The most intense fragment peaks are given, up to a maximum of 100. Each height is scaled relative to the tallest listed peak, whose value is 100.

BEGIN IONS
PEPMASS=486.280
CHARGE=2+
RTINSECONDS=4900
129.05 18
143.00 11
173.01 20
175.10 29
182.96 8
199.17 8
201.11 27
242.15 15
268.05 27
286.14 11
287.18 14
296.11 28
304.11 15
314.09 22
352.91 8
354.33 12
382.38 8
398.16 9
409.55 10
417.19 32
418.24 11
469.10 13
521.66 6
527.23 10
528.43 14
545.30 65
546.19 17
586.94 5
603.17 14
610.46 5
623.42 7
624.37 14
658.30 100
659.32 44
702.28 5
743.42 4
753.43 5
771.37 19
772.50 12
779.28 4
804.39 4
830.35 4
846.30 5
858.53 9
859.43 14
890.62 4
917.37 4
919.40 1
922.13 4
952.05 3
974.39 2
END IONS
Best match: [Acetyl]-ASLLQLER
Chance of being right: 99%
Other contenders: n/a
Mods: acetylation on the N-terminus
Calculated mass: 970.5447 Da
Intensity explained: 66%
Backbone bonds with an ion: 7 of 7
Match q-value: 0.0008
Fragment assignments: a2 (173.01), y1 (175.10), b2-H2O (182.96), b2 (201.11), a3 or y2-H2O (286.14), y2-NH3 (287.18), b3-H2O (296.11), y2 (304.11), b3 (314.09), y3 (417.19), y3 iso1 (418.24), y4-H2O or a5 (527.23), y4 (545.30), y4 iso1 (546.19), y5 (658.30), y5 iso1 (659.32), y6-H2O (753.43), y6 (771.37), y6 iso1 (772.50), b7-H2O (779.28), y7 (858.53)

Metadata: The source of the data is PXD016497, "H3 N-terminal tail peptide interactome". Species of origin: Xenopus laevis. Experimental condition: material: egg extract; extract: biotinylated H3.3 N-terminal tail peptide pull-down, streptavidin beads. The enzyme used for digestion was trypsin. The instrument was Orbitrap Fusion, and the fragmentation method was HCD. Fragments were measured at unit resolution, so match them within 0.5 m/z.